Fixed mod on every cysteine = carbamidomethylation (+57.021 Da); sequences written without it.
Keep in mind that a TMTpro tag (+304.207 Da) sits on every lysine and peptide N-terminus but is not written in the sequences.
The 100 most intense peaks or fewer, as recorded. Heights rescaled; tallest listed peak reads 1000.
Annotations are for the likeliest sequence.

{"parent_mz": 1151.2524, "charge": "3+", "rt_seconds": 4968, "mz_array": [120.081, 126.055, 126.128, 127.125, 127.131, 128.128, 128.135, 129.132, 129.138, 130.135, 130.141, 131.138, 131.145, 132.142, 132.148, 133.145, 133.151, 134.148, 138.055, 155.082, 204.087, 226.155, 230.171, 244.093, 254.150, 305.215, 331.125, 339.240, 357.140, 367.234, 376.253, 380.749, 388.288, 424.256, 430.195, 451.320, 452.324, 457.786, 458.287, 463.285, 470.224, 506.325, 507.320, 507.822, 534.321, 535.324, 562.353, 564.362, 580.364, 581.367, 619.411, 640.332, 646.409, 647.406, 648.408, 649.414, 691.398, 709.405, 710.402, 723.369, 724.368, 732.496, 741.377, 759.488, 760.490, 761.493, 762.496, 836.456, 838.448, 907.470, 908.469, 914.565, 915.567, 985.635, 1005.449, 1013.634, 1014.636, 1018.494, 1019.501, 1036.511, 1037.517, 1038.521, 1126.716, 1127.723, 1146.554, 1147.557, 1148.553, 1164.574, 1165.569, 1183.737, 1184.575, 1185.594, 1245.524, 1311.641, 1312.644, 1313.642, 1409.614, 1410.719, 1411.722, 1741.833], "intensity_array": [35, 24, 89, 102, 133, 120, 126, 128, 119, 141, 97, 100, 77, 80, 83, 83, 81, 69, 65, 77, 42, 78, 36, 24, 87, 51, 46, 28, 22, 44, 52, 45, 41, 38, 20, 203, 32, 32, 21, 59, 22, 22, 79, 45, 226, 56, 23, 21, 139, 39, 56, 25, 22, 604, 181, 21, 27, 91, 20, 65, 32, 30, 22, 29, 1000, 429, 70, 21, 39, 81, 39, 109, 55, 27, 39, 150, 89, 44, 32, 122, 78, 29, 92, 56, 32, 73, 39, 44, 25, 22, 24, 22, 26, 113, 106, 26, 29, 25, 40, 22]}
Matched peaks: y1 +K at 451.320 | y2 +E at 580.364 | y3 +E at 709.405 | y4 +E at 838.448 | y5 +S[Phospho] at 1005.449 | y8 +FQE at 1409.614 | b1 +A at 376.253 | b2 +S at 463.285 | b3 +A at 534.321 | b4 +I at 647.406 | b5 +L at 760.490 | b7 +PG at 914.565 | b8 +V at 1013.634 | b9 +L at 1126.716 | b10 +G at 1183.737 | y2-H2O at 562.353 | y3-H2O at 691.398 | y5-H3PO4 at 907.470 | y6-H3PO4 at 1036.511 | y7-H3PO4 at 1164.574 | y7-NH3 at 1245.524 | y8-H3PO4 at 1311.641 | y9-H3PO4 at 1410.719 | a3 at 506.325 | a4 at 619.411 | a5 at 732.496 | a8 at 985.635 | internal-PG at 155.082 | internal-NE at 244.093 | internal-PGV at 254.150 | internal-SNE at 331.125 | internal-LPGV at 367.234 | internal-PGVLG at 424.256 | internal-SNEV at 430.195 | immonium F at 120.081 | tag ion at 305.215 | reporter at 126.128 | reporter at 127.125 | reporter at 127.131 | reporter at 128.128 | reporter at 128.135 | reporter at 129.132 | reporter at 129.138 | reporter at 130.135 | reporter at 130.141 | reporter at 131.138 | reporter at 131.145 | reporter at 132.142 | reporter at 132.148 | reporter at 133.145 | reporter at 133.151 | reporter at 134.148 | y1+i at 452.324 | b3+i at 535.324 | y2+i at 581.367 | b4+i at 648.408 | b4+2i at 649.414 | y3+i at 710.402 | b5+i at 761.493 | b5+2i at 762.496 | y5-H3PO4+i at 908.469 | b7+i at 915.567 | b8+i at 1014.636 | y6-H3PO4+i at 1037.517 | y6-H3PO4+2i at 1038.521 | b9+i at 1127.723 | y7-H3PO4+i at 1165.569 | y8-H3PO4+i at 1312.644 | y8-H3PO4+2i at 1313.642 | y9-H3PO4+i at 1411.722
Leading candidate: ASAILPGVLGSETLSNEVFQES[Phospho]EEEK
Probability correct: 99%
Other possibilities: n/a
Modifications: phosphorylation on S22
Molecular formula: C135[13C]14H242N31[15N]4O55P
Calculated monoisotopic mass: 3450.7304 Da
Precursor mass error: +1.4 ppm
Backbone bonds with an ion: 15 of 25
Protein: Protein Niban 1 (NIBAN1, Q9BZQ8)
Taxon: Homo sapiens
Observed mass: 3450.735 Da

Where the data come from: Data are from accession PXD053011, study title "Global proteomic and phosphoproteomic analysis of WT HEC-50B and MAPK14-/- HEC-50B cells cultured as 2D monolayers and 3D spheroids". Sample organism: Homo sapiens. CSK lysis, reduction/alkylation, LysC/trypsin digestion, TMTpro 16plex labelling, pooling, high pH reversed-phase fractionation, Fe-NTA phosphopeptide enrichment; nanoLC on Aurora C18, 100 min gradient, Orbitrap Exploris 480 turboTMTpro, HCD. Sample conditions: strain: HEC-50B; material: cells; time: 12 days culture; extract: phosphopeptides (Fe-NTA enrichment); mixed conditions: wild type and MAPK14 knockout, 2D monolayer and 3D spheroid; fraction: 3. Proteins were proteolysed with trypsin. Instrument: Orbitrap Exploris 480, HCD.